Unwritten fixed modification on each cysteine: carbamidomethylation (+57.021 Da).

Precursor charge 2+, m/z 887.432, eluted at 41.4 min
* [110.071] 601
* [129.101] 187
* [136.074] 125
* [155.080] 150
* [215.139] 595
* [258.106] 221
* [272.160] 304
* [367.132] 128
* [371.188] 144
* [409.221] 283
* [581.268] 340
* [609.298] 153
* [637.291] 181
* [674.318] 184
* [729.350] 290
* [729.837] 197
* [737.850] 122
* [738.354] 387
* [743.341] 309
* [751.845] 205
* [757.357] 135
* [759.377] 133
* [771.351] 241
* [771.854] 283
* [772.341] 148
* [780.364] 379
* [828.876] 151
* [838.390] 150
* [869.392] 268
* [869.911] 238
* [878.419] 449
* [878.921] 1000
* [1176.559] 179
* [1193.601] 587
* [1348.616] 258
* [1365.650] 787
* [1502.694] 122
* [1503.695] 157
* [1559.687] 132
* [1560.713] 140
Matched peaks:
878.92	p-NH3++
1365.65	b11
110.07	Imm-H
215.14	y2
1193.60	b9
878.42	p-H2O++
780.36	b13++
581.27	y6
743.34	b12-NH3++
272.16	y3
771.85	b13-NH3++
409.22	y4
1348.62	b11-NH3
771.35	b13-H2O++
258.11	b2
751.85	b12++
674.32	b11-H2O++
1176.56	b9-NH3
1503.70	b12 isotope
828.88	b14++
155.08	internal GP
371.19	b3
136.07	Imm-Y
1502.69	b12
Likeliest peptide: QELYQRFLDGDHGPV
Estimated probability: 99%
Chemical formula: C79H116N22O25
Bonds covered: 7 of 14
Observed mass: 1772.849 Da
Order taken from the database: Q1-E2, Y4-D9, G10-D11

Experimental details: Conditions of this sample: run type: standard. Fragmentation was carried out by HCD. Origin: chemical peptide synthesis.